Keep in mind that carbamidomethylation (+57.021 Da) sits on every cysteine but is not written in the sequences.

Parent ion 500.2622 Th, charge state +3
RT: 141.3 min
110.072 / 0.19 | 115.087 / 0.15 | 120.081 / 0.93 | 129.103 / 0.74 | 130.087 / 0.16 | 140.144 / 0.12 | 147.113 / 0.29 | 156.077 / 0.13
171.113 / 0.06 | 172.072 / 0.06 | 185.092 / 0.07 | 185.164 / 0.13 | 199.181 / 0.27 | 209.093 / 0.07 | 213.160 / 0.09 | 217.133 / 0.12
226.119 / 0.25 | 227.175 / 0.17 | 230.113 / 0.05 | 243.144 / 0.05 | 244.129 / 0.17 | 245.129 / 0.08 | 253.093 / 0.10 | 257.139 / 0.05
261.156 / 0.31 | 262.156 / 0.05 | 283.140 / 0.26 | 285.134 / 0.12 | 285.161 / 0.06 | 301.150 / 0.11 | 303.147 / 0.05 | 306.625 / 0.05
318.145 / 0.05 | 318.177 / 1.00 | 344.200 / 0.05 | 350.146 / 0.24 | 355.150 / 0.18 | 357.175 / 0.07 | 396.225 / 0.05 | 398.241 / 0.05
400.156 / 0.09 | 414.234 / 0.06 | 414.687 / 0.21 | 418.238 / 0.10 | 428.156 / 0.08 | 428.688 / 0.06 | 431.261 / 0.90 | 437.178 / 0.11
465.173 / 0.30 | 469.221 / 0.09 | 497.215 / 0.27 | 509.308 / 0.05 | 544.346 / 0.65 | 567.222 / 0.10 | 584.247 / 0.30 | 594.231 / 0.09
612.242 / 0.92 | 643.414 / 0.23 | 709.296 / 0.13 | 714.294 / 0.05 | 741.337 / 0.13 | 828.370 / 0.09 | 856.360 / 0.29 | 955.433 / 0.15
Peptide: DPDHFPFVLLGNK (prob. 0.98)
Formula: C71H103N17O19
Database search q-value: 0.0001
Order taken from the database: D1-H4
Explained peaks: 147.113: y1, 261.156: y2, 318.177: y3, 431.261: y4, 544.346: y5, 643.414: y6, 465.173: b4, 612.242: b5, 306.625: b5^2+, 709.296: b6, 355.150: b6^2+, 856.360: b7, 428.688: b7^2+, 955.433: b8, 129.103: y1-H2O, 130.087: y1-NH3, 243.144: y2-H2O, 244.129: y2-NH3, 301.150: y3-NH3, 414.234: y4-NH3, 594.231: b5-H2O, 185.092: a2, 437.178: a4, 584.247: a5, 828.370: a7, 171.113: int. LG, 172.072: int. GN, 185.164: int. VL-CO, 199.181: int. LL-CO, 213.160: int. VL, 217.133: int. FP-CO, 227.175: int. LL, 245.129: int. FP, 253.093: int. DH, 257.139: int. HF-CO, 285.134: int. HF, 344.200: int. PFV, 350.146: int. PDH, 398.241: int. LLGN, 497.215: int. PDHF, 741.337: int. PDHFPF, 110.072: imm H, 120.081: imm F

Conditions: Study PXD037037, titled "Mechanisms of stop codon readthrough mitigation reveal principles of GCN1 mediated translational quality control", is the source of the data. Species listed for the study: Caenorhabditis elegans and Homo sapiens. Peptides were produced with trypsin as the protease. The instrument was Q Exactive HF, and the fragmentation method was HCD.